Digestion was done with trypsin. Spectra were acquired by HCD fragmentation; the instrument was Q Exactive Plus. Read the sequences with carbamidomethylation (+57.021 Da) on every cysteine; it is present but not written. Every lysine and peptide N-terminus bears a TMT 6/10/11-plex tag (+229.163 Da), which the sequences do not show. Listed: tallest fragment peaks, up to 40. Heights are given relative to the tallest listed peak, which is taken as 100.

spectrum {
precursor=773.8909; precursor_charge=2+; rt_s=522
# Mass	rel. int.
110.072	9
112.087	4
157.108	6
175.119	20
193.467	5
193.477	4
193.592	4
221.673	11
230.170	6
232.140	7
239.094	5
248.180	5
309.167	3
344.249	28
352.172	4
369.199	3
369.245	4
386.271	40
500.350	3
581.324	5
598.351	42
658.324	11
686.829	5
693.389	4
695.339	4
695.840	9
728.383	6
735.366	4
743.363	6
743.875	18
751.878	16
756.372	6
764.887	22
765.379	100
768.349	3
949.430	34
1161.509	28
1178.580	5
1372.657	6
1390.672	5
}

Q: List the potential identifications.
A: RPDTCATFHGR (high)

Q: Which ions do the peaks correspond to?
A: {"175.119": "y1", "232.140": "y2", "369.199": "y3", "949.430": "y8", "1161.509": "y10", "386.271": "b1", "598.351": "b3", "1178.580": "b8", "658.324": "b9^2", "1372.657": "b10", "686.829": "b10^2", "157.108": "y1-H2O", "352.172": "y3-NH3", "581.324": "b3-NH3", "764.887": "parent-H2O^2", "765.379": "parent-NH3^2", "110.072": "imm H", "112.087": "imm R-NH3", "230.170": "whole tag"}

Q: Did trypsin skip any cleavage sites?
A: Count: 0.

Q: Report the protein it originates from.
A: SAM-dependent chlorinase/fluorinase (E8L03_14640, A0ABX6NKE0), residues 119 to 129; it is shared, with other genes numbering 1.

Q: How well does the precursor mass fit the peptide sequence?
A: The calculated value is m/z 773.8909, and the resulting error is -0.1 ppm.